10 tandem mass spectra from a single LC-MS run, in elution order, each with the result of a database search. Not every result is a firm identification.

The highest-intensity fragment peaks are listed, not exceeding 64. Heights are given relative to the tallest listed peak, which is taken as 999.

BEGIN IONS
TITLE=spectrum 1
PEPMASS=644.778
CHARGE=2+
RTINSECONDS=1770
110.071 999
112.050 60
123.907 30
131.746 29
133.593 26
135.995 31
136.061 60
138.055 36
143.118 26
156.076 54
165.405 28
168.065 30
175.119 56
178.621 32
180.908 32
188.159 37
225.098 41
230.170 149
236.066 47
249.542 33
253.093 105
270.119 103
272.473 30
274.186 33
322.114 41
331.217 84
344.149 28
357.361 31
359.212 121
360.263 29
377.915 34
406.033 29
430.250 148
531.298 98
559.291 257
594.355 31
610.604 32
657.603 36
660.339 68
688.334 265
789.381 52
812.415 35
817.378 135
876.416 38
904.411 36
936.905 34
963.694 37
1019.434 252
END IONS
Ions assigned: [(270.12, "y2 +HN"), (359.21, "b1 +(+229.16)-E"), (430.25, "b2 +A"), (559.29, "b3 +E"), (688.33, "b4 +E"), (817.38, "b5 +E"), (904.41, "b6 +S"), (1019.43, "b7 +D"), (253.09, "y2-NH3"), (331.22, "a1"), (531.30, "a3"), (660.34, "a4"), (789.38, "a5"), (876.42, "a6"), (110.07, "Imm-H"), (230.17, "cleaved tag")]
Hits:
1. (+229.16)-EAEEESDHN 99%
Molecular formula: C48[13C]4H78N13[15N]O24 | Calculated monoisotopic mass: 1287.5418 Da | Explained intensity: 72% | Protein's organism: Homo sapiens | Residues the ladder does not order: H8-N9

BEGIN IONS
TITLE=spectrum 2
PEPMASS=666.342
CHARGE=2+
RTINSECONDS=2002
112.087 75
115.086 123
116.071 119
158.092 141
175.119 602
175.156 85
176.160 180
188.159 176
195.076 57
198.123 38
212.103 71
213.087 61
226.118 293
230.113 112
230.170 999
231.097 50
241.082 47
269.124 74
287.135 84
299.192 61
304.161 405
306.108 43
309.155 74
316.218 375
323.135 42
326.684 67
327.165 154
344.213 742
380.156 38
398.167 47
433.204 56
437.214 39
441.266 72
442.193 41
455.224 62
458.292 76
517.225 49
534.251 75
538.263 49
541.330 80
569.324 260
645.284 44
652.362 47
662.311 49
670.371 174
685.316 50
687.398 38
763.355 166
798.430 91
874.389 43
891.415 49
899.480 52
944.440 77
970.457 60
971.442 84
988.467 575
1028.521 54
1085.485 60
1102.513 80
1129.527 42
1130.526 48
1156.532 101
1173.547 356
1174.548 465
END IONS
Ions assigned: [(175.12, "y1 +R"), (304.16, "y2 +E"), (433.20, "y3 +E"), (534.25, "y4 +T"), (662.31, "y5 +Q"), (763.36, "y6 +T"), (891.42, "y7 +Q"), (988.47, "y8 +P"), (344.21, "b1 +(+229.16)-N"), (441.27, "b2 +P"), (569.32, "b3 +Q"), (670.37, "b4 +T"), (798.43, "b5 +Q"), (899.48, "b6 +T"), (1028.52, "b7 +E"), (158.09, "y1-NH3"), (287.14, "y2-NH3"), (517.23, "y4-NH3"), (645.28, "y5-NH3"), (874.39, "y7-NH3"), (970.46, "y8-H2O"), (971.44, "y8-NH3"), (652.36, "b4-H2O"), (316.22, "a1"), (541.33, "a3"), (198.12, "internal PQ-CO"), (212.10, "internal QT-H2O"), (213.09, "internal TE-H2O"), (226.12, "internal PQ"), (230.11, "internal QT"), (231.10, "internal TE"), (309.16, "internal PQT-H2O"), (327.17, "internal PQT"), (455.22, "internal PQTQ"), (685.32, "internal PQTQTE"), (112.09, "Imm-R-NH3"), (230.17, "cleaved tag")]
Hits:
1. (+229.16)-NPQTQTEER 99%
Molecular formula: C51[13C]4H91N16[15N]O21 | Calculated monoisotopic mass: 1330.6680 Da | Explained intensity: 71% | Protein's organism: Homo sapiens | Residues the ladder does not order: none

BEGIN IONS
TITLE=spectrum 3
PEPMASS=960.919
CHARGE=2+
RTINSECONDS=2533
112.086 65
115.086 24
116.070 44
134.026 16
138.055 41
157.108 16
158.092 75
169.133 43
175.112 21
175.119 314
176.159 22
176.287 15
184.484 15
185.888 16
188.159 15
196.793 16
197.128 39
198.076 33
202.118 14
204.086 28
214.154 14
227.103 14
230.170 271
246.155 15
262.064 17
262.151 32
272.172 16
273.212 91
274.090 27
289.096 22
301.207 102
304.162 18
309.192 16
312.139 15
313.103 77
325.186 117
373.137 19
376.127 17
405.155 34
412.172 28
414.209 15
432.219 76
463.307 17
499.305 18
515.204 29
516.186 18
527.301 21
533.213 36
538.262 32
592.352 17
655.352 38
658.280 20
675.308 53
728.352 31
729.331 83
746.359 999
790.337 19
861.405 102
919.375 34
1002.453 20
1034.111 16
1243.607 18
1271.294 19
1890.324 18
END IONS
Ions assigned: [(175.12, "y1 +R"), (304.16, "y2 +E"), (432.22, "y3 +Q"), (675.31, "y5 +QD"), (790.34, "y6 +D"), (919.38, "y7 +E"), (301.21, "b1 +(+229.16)-A"), (527.30, "b3 +PE"), (1002.45, "b8"), (157.11, "y1-H2O"), (158.09, "y1-NH3"), (414.21, "y3-H2O"), (658.28, "y5-NH3"), (273.21, "a1"), (499.31, "a3"), (373.14, "internal EDQ"), (112.09, "Imm-R-NH3"), (230.17, "cleaved tag")]
Hits:
1. (+229.16)-APESDTGDEDQDQER 99%
Molecular formula: C72[13C]4H118N21[15N]O36 | Calculated monoisotopic mass: 1919.8184 Da | Explained intensity: 35% | Protein's organism: Homo sapiens | Residues the ladder does not order: P2-E3, S4-D8, Q11-D12

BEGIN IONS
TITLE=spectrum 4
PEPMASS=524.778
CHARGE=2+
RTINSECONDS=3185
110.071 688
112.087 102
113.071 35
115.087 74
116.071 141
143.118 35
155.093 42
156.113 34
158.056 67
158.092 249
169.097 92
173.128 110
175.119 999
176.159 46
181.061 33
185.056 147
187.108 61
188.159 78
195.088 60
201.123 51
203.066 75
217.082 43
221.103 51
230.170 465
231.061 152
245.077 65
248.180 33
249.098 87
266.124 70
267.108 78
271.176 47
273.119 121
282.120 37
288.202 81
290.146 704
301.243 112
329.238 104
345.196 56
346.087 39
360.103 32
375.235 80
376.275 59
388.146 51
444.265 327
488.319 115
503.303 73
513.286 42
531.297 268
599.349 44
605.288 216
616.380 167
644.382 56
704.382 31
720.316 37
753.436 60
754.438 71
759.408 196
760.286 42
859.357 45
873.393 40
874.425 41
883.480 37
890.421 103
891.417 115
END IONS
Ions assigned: [(175.12, "y1 +R"), (290.15, "y2 +D"), (605.29, "y5 +SID"), (720.32, "y6 +D"), (329.24, "b1 +(+229.16)-V"), (444.27, "b2 +D"), (531.30, "b3 +S"), (644.38, "b4 +I"), (759.41, "b5 +D"), (158.09, "y1-NH3"), (273.12, "y2-NH3"), (388.15, "y3-NH3"), (513.29, "b3-H2O"), (301.24, "a1"), (503.30, "a3"), (173.13, "internal SI-CO"), (185.06, "internal DS-H2O"), (201.12, "internal SI"), (203.07, "internal DS"), (231.06, "internal DD"), (112.09, "Imm-R-NH3"), (230.17, "cleaved tag")]
Hits:
1. (+229.16)-VDSIDDR 99%
Molecular formula: C40[13C]4H74N11[15N]O17 | Calculated monoisotopic mass: 1047.5399 Da | Explained intensity: 59% | Protein's organism: Homo sapiens | Residues the ladder does not order: none

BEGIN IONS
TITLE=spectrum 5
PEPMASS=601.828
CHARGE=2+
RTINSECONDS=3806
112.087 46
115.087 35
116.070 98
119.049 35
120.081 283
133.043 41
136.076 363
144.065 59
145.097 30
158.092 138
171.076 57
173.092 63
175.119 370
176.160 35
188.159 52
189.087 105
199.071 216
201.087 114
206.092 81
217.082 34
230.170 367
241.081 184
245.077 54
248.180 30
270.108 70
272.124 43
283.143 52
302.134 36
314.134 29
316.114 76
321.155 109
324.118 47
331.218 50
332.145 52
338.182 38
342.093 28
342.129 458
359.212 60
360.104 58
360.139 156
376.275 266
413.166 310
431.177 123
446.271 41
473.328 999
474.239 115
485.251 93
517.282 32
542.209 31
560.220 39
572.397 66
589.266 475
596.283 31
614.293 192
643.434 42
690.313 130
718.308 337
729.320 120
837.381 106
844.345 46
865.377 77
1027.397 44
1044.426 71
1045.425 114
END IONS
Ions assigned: [(376.28, "y1 +K(+229.16)"), (473.33, "y2 +P"), (572.40, "y3 +V"), (643.43, "y4 +A"), (144.07, "b1 +(+42.01)-T"), (360.14, "b3 +DT"), (431.18, "b4 +A"), (560.22, "b5 +E"), (241.08, "b2-H2O"), (342.13, "b3-H2O"), (413.17, "b4-H2O"), (542.21, "b5-H2O"), (116.07, "a1"), (332.15, "a3"), (272.12, "internal AEA"), (302.13, "internal TAE"), (230.17, "cleaved tag")]
Hits:
1. (+42.01)-TDTAEAVPK(+229.16) 99%
Molecular formula: C49[13C]4H88N11[15N]O19 | Calculated monoisotopic mass: 1201.6393 Da | Explained intensity: 41% | Protein's organism: Homo sapiens | Residues the ladder does not order: D2-T3
Probably co-isolated: (+229.16)-EDDEFYR, charge 2, m/z 601.78; its peaks: y1 175.12, y2 338.18, b2 474.24, y3 485.25, b3 589.27, y4 614.29, b4 718.31, y5 729.32, y6 844.35, b5 865.38

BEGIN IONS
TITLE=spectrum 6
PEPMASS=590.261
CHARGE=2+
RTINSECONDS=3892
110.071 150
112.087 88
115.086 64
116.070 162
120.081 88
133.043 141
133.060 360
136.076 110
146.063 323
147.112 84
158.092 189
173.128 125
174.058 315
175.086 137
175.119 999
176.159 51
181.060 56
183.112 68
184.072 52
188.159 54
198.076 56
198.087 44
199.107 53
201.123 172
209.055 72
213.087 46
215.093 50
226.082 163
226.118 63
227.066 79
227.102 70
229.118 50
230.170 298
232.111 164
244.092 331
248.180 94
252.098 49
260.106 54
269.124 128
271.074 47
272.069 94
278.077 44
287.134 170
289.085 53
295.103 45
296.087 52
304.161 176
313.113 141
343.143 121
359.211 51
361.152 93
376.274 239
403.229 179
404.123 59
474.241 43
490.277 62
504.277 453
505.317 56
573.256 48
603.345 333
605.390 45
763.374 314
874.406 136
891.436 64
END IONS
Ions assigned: [(175.12, "y1 +R"), (304.16, "y2 +E"), (403.23, "y3 +V"), (504.28, "y4 +T"), (603.35, "y5 +V"), (763.37, "y6 +C(+57.02)"), (891.44, "y7 +Q"), (174.06, "b1 +(+42.01)-M"), (289.09, "b2 +D"), (158.09, "y1-NH3"), (287.13, "y2-NH3"), (874.41, "y7-NH3"), (271.07, "b2-H2O"), (146.06, "a1"), (173.13, "internal VT-CO"), (183.11, "internal VT-H2O"), (201.12, "internal VT"), (229.12, "internal VE"), (232.11, "internal C(+57.02)V-CO"), (244.09, "internal DQ"), (260.11, "internal C(+57.02)V"), (343.14, "internal C(+57.02)VT-H2O"), (361.15, "internal C(+57.02)VT"), (404.12, "internal DQC(+57.02)"), (112.09, "Imm-R-NH3"), (133.04, "Imm-C(cam)")]
Hits:
1. (+42.01)-MDQC(+57.02)VTVER 99%
Molecular formula: C46H78N14O18S2 | Calculated monoisotopic mass: 1178.5060 Da | Explained intensity: 59% | Protein's organism: Homo sapiens | Residues the ladder does not order: none

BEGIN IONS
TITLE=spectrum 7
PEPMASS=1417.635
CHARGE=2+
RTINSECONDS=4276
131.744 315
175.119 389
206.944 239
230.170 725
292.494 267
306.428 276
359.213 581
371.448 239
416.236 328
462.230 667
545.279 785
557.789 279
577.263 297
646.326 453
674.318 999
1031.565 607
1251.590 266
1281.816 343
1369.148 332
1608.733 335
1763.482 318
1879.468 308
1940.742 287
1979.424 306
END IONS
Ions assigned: [(175.12, "y1 +R"), (462.23, "y4 +ESA"), (577.26, "y5 +D"), (1031.57, "y7 +PK(+229.16)"), (359.21, "b1 +(+229.16)-E"), (416.24, "b2 +G"), (545.28, "b3 +E"), (674.32, "b4 +E"), (646.33, "a4"), (230.17, "cleaved tag")]
Hits:
1. (+229.16)-EGEEPT(+79.97)VYSDEEEPK(+229.16)DESAR 45%
2. (+229.16)-EGEEPTVYS(+79.97)DEEEPK(+229.16)DESAR 30%
3. (+229.16)-EGEEPTVY(+79.97)SDEEEPK(+229.16)DESAR 15%
The fragments leave the site open.
Protein's organism: Homo sapiens

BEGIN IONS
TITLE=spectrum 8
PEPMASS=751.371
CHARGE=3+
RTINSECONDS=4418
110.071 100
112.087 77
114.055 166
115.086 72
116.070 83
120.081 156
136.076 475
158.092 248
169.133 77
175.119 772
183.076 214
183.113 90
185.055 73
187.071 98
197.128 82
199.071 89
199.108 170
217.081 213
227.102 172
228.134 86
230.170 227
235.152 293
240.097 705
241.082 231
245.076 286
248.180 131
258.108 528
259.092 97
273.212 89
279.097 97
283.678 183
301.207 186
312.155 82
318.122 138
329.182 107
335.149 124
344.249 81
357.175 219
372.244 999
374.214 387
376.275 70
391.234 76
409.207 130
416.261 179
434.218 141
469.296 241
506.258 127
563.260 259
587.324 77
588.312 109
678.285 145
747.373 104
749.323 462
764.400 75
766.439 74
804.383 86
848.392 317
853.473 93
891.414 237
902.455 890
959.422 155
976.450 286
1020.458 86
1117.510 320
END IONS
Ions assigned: [(175.12, "y1 +R"), (374.21, "y4 +AAG"), (588.31, "y6 +VD"), (804.38, "y8 +SE"), (891.41, "y9 +S"), (1020.46, "y10 +E"), (1117.51, "y11 +P"), (976.45, "y19 2+"), (301.21, "b1 +(+229.16)-A"), (372.24, "b2 +A"), (469.30, "b3 +P"), (158.09, "y1-NH3"), (273.21, "a1"), (344.25, "a2"), (258.11, "internal DAA"), (312.16, "internal PVD"), (357.18, "internal VDAA"), (391.23, "internal PPPV"), (409.21, "internal PPVD"), (506.26, "internal PPPVD"), (112.09, "Imm-R-NH3"), (230.17, "cleaved tag")]
Hits:
1. (+229.16)-AAPPPVDEEPESSEVDAAGR 99%
Molecular formula: C92[13C]4H151N24[15N]O37 | Calculated monoisotopic mass: 2251.0807 Da | Explained intensity: 42% | Protein's organism: Homo sapiens | Residues the ladder does not order: P4-E9, S13-E14, V15-D16, A17-G19

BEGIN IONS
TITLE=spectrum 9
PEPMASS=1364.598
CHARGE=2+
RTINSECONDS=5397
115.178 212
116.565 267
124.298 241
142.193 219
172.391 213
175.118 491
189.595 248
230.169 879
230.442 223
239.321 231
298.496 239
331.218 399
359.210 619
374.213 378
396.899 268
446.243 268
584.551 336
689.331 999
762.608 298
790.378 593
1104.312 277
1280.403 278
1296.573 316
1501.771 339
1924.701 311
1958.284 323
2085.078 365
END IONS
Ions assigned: [(175.12, "y1 +R"), (374.21, "y3 +AQ"), (359.21, "b1 +(+229.16)-E"), (446.24, "b2 +S"), (689.33, "b4 +QD"), (790.38, "b5 +T"), (331.22, "a1"), (230.17, "cleaved tag")]
Hits:
1. (+229.16)-ESQDTVAENDDGGFSEEWEAQR 90%
Molecular formula: C110[13C]4H167N30[15N]O47 | Calculated monoisotopic mass: 2727.1735 Da | Explained intensity: 47% | Protein's organism: Homo sapiens | Residues the ladder does not order: Q3-D4, V6-E19, A20-Q21

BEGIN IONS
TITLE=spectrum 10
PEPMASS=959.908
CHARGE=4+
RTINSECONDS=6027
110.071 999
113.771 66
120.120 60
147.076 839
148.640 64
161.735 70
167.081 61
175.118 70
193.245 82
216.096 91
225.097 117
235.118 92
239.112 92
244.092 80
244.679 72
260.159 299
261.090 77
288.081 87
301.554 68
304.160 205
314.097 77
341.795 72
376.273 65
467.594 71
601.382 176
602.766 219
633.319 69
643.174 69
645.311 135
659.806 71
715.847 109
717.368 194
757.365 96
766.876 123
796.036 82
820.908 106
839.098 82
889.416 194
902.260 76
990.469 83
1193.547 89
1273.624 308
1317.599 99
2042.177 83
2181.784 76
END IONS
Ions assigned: [(147.08, "y1 +Q"), (260.16, "y2 +L"), (717.37, "b4"), (889.42, "b6 +GD"), (602.77, "b9 2+ +EEG"), (1317.60, "b10 +L"), (715.85, "b11 2+ +L"), (757.37, "b5-NH3"), (216.10, "internal SQ"), (225.10, "internal HS"), (244.09, "internal QD"), (288.08, "internal DDG"), (110.07, "Imm-H")]
Hits:
1. (+229.16)-TRDDGDEEGLLT(+79.97)HSEEELEHSQDTDADDGALQ 35%
2. (+229.16)-TRDDGDEEGLLTHSEEELEHS(+79.97)QDTDADDGALQ 10%
3. (+229.16)-TRDDGDEEGLLTHS(+79.97)EEELEHSQDTDADDGALQ 10%
4. (+229.16)-TRDDGDEEGLLTHSEEELEHSQDT(+79.97)DADDGALQ 5%
The fragments leave the site open.

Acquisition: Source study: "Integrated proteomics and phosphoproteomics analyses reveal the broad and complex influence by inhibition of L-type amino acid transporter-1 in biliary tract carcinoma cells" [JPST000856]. Origin (species): Homo sapiens. Sample conditions: strain: KKU-100; material: biliary tract cancer cells; extract: whole proteome. Digestion enzyme: trypsin. What were the spectra measured on? Q Exactive.